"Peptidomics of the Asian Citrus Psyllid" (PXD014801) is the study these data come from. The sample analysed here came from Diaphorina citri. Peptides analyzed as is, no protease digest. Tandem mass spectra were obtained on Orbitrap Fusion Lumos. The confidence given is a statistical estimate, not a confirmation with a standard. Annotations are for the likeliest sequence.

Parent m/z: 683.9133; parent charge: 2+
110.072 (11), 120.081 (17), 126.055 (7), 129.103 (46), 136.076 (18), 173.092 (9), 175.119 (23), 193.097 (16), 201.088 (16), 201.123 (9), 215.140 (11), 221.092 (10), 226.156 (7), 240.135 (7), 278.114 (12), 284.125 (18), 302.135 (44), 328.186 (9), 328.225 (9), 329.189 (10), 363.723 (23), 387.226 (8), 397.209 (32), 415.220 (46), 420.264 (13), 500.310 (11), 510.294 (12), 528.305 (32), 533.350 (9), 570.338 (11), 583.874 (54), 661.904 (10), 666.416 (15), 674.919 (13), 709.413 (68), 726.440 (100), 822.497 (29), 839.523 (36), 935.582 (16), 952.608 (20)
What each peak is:
mz,ion
175.119,y1
726.440,y6
363.723,y6^2
839.523,y7
420.264,y7^2
952.608,y8
533.350,y9^2
583.874,y10^2
201.088,b2
302.135,b3
415.220,b4
528.305,b5
709.413,y6-17
822.497,y7-17
935.582,y8-17
284.125,b3-18
397.209,b4-18
510.294,b5-18
173.092,a2
387.226,a4
500.310,a5
215.140,internal-TL
328.225,internal-TLI
Peptide: AETLIIPQGRIR (0.99)
Chemical formula: C60H107N19O17
Calculated monoisotopic mass: 1365.8092 Da
Precursor mass error: +2.1 ppm
Explained intensity: 74%
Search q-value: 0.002
From protein: Carboxylic ester hydrolase (LOC103518678, A0A3Q0JCQ2)
Observed mass: 1365.812 Da
Order not fixed by the main ion series: A1-E2, P7-I11